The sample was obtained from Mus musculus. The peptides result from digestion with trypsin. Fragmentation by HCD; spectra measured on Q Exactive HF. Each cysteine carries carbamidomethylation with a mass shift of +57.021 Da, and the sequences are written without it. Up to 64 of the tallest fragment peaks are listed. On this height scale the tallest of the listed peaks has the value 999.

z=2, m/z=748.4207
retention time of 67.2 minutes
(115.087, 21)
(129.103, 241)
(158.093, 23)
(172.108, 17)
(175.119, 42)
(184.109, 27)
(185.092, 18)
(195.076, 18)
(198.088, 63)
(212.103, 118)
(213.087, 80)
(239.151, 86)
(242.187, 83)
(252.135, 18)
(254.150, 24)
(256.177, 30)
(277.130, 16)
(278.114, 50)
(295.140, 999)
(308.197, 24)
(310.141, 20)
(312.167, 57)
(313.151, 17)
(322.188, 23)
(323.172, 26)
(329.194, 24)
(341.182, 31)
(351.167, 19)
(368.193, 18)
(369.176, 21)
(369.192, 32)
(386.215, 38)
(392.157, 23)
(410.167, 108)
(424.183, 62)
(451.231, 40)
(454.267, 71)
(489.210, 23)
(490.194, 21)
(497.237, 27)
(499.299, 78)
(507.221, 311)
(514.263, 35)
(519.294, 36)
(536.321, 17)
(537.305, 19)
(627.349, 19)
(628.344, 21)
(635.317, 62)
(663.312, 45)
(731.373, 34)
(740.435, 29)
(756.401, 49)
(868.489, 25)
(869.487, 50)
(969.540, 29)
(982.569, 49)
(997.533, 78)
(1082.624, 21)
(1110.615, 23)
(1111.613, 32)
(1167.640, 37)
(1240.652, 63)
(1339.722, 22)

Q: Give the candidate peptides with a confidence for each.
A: VREELIQELGPGR - high

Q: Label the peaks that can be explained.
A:
175.119 y1 +R
329.194 y3 +PG
386.215 y4 +G
499.299 y5 +L
628.344 y6 +E
756.401 y7 +Q
869.487 y8 +I
982.569 y9 +L
1111.613 y10 +E
1240.652 y11 +E
256.177 b2 +VR
514.263 b4 +EE
627.349 b5 +L
740.435 b6 +I
868.489 b7 +Q
997.533 b8 +E
1110.615 b9 +L
1167.640 b10 +G
158.093 y1-NH3
312.167 y3-NH3
369.192 y4-NH3
239.151 b2-NH3
368.193 b3-NH3
497.237 b4-NH3
969.540 a8
1082.624 a9
212.103 internal GPG

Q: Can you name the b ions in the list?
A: b2, b4, b5, b6, b7, b8, b9 and b10.

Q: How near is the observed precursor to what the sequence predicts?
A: With a calculated m/z of 748.4150, the error comes to +7.6 ppm.

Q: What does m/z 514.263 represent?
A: The ion b4 gives the peak at m/z 514.263; it corresponds to the first 4 residues (VREE), charge 1+.

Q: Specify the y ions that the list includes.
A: y1, y3, y4, y5, y6, y7, y8, y9, y10 and y11.